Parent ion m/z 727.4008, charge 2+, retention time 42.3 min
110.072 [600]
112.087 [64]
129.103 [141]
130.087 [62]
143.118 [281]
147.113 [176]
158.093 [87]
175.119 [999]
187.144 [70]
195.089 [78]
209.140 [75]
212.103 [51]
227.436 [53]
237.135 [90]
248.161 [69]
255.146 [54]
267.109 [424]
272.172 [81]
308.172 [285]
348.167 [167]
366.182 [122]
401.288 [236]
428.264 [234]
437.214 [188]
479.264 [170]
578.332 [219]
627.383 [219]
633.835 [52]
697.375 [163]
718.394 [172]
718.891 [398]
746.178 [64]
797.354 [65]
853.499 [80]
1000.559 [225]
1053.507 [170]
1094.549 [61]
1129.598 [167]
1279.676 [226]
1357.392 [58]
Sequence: LGHEFSRPELLR [90%]
Modifications: none
Theoretical neutral mass: 1452.7837 Da
Error: +2.3 ppm
Bonds covered: 5 of 11
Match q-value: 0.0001
Matched peaks: 175.119 is y(1) | 110.072 is imm(H) | 267.109 is HE internal | 718.891 is precursor-NH3++ | 308.172 is b(3) | 143.118 is a(2) | 401.288 is y(3) | 1279.676 is b(11) | 1000.559 is y(8)-NH3 | 627.383 is y(5) | 437.214 is b(4) | 718.394 is precursor-H2O++ | 1053.507 is b(9) | 1129.598 is y(9)-NH3 | 158.093 is y(1)-NH3 | 853.499 is y(7)-NH3 | 195.089 is GH internal | 112.087 is imm(R-NH3) | 633.835 is y(10)-NH3++

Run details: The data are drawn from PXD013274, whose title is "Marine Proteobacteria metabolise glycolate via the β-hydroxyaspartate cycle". Derived from Paracoccus denitrificans PD1222. Recorded for this sample: strain: PD1222; material: cells; time: mid-exponential phase; extract: SDS lysate, tryptic peptides (SP3). Proteolysis was carried out with trypsin. The measurements were made on Q Exactive.